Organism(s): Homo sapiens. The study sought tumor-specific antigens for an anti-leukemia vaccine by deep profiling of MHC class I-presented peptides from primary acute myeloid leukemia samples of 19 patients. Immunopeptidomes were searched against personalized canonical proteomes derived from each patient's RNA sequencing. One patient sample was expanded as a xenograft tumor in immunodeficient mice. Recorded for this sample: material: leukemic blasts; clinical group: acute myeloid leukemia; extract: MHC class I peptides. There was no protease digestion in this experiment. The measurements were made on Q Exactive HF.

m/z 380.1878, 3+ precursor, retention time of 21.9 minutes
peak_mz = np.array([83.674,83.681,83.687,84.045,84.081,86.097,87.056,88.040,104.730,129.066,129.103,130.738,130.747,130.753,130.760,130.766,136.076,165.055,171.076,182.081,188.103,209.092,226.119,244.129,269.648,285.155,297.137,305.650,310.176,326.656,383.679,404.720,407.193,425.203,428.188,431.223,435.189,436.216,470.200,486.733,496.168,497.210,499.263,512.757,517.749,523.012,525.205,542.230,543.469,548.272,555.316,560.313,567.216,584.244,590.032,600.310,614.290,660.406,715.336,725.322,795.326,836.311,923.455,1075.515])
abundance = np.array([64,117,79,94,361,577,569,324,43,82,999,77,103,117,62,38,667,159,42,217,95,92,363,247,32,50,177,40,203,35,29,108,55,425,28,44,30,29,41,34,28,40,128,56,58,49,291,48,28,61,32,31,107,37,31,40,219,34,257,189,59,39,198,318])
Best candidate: NTDRNIDKY (confidence 99%)
Modified residues: none
Elemental formula: C47H75N15O18
Calculated monoisotopic mass: 1137.5415 Da
Protein's organism: Homo sapiens
Observed mass: 1137.542 Da
What each peak is: imm Y at 136.076, imm L/I at 86.097, a_1 at 87.056, y_3 at 425.203, imm K-NH3 at 84.081, imm D at 88.040, y_1 at 182.081, y_2 at 310.176, y_7 at 923.455, DRNI internal at 499.263, y_6++ at 404.720, a_2 at 188.103, y_8++ at 512.757, y_3-H2O at 407.193, b_4-NH3 at 470.200, b_5-NH3 at 584.244, y_4++ at 269.648